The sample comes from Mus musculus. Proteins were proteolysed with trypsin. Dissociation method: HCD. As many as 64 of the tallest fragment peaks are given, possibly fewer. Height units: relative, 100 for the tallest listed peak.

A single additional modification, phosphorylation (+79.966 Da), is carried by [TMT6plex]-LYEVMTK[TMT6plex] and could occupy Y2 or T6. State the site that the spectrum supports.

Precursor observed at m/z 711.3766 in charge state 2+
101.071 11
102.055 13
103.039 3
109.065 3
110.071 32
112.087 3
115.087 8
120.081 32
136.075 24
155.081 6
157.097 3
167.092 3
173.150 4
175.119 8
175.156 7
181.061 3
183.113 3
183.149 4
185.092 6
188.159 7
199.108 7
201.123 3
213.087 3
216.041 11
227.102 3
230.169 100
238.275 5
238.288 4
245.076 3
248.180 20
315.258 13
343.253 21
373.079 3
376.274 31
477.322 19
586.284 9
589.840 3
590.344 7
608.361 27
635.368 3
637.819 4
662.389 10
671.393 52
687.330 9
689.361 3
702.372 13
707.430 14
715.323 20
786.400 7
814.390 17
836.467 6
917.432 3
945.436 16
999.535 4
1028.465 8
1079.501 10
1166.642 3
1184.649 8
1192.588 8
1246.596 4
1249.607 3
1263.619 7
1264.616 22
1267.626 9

[TMT6plex]-LY[Phospho]EVMTK[TMT6plex], with Y2 as the site. Agreement with y2 at 477.322, y3 at 608.361 and b3 at 715.323 is found for Y2 but not for T6.

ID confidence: firm, 99%
Peak identities: 230.169 tag ion, 376.274 y1, 608.361 y3, 136.075 immonium Y, 343.253 b1, 715.323 b3, 477.322 y2, 814.390 b4, 945.436 b5, 707.430 y4, 315.258 a1, 702.372 precursor-H2O²⁺, 102.055 immonium E, 216.041 immonium Y(ph), 662.389 precursor-H3PO4²⁺, 1079.501 y6, 687.330 a3, 586.284 b2, 1028.465 b6-H2O, 786.400 a4, 836.467 y5, 917.432 a5